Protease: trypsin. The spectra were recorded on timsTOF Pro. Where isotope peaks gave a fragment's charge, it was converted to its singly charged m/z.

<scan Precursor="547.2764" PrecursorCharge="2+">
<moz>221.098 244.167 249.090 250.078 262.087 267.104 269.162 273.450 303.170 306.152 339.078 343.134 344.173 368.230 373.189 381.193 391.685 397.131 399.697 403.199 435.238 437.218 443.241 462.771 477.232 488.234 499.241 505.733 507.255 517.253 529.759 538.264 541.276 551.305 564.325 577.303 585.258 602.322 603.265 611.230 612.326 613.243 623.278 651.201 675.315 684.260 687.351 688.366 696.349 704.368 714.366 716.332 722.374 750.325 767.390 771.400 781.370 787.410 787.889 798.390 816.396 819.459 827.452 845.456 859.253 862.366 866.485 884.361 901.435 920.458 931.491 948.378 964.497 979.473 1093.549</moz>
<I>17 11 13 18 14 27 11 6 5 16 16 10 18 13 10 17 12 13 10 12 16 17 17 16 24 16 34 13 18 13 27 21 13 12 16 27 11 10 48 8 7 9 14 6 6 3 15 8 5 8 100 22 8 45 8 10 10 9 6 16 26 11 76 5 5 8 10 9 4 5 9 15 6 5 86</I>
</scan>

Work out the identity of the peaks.
b2+	267.104
b7-H2O++	399.697
b4-H2O+	499.241
b4+	517.253
p-H2O++	538.264
y5+	577.303
b5-H2O+	612.326
b6+	687.351
y6-H2O+	696.349
y6+	714.366
b7-H2O+	798.390
b7+	816.396
y7+	827.452
y8+	964.497
p+	1093.549

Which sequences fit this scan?
EHIHIGEMK
Estimated probability: 99%

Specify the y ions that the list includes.
y5, y6, y7 and y8.

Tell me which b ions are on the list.
b2, b4, b6 and b7.